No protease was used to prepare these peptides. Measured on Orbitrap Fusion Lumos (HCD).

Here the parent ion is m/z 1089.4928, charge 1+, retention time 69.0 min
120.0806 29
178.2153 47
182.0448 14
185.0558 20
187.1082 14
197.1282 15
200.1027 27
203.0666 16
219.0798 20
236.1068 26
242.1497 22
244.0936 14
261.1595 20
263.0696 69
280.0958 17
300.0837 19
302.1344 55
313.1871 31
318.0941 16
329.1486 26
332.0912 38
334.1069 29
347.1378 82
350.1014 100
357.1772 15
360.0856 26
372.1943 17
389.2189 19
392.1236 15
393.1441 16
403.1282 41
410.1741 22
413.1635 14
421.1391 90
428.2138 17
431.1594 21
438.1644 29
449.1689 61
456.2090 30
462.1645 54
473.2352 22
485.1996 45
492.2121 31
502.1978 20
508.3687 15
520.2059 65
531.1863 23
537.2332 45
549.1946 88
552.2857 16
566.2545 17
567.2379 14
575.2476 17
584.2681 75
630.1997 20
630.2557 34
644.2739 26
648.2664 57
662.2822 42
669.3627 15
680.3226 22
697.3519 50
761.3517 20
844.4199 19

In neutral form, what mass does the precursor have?
The calculation (m/z − 1.00728) × 1 returns 1088.486 Da.

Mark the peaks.
immonium F 120.08 | b2 187.11 | b3 302.13 | y2 329.15 | b4-H2O 431.16 | b4 449.17 | b5-CH4SO 456.21 | a5 492.21 | b5-H2O 502.20 | b5 520.21 | b6-CH4SO 584.27 | b6-H2O 630.26 | b6 648.27 | b7-CH4SO 697.35 | b7 761.35 | b8-CH4SO 844.42

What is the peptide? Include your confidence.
{"VSDM(ox)AQLFY": 0.99}

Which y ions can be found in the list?
y2.

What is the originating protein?
Sterol 26-hydroxylase, mitochondrial (CYP27A1, Q02318), residues 202 to 210.